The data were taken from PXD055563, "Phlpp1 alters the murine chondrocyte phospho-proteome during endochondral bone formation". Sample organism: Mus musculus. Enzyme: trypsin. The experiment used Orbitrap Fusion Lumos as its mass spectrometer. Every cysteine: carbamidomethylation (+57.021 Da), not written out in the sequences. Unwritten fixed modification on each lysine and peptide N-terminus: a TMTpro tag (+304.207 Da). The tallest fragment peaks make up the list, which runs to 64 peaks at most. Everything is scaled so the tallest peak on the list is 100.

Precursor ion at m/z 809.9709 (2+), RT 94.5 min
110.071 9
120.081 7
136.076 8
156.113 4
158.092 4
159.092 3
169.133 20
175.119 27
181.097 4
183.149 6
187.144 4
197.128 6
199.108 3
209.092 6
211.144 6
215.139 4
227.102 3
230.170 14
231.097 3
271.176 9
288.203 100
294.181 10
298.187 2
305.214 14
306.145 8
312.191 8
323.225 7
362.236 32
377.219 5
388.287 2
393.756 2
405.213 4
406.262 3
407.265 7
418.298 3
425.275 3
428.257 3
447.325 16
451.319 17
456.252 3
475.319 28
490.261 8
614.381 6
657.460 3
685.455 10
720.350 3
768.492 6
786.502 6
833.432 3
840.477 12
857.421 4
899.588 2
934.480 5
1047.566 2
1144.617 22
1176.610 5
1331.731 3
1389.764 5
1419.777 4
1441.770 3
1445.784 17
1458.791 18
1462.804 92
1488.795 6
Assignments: 175.12 -> y1, 288.20 -> y2, 490.26 -> y4, 720.35 -> y6, 833.43 -> y7, 934.48 -> y8, 1047.57 -> y9, 1144.62 -> y10, 362.24 -> b1, 475.32 -> b2, 685.46 -> b4, 786.50 -> b5, 899.59 -> b6, 1331.73 -> b10, 158.09 -> y1-NH3, 271.18 -> y2-NH3, 768.49 -> b5-H2O, 447.33 -> a2, 657.46 -> a4, 183.15 -> int(LP-CO), 187.14 -> int(IT-CO), 197.13 -> int(IT-H2O), 211.14 -> int(LP), 215.14 -> int(IT), 231.10 -> int(TE), 294.18 -> int(PIT-H2O), 312.19 -> int(PIT), 425.28 -> int(LPIT), 305.21 -> cleaved tag
Peptide matches:
1) GLPITITESDIR | 0.99
Calculated monoisotopic mass: 1617.9262 Da; Error: +0.6 ppm; Explained intensity: 53%; Cleavages seen: 9 of 11; Protein match: RNA-binding protein 5 (Rbm5, Q91YE7); Protein positions: 104-115; Taxon: Mus musculus; Neutral mass: 1617.927 Da; Order not fixed by the main ion series: T7-E8, S9-D10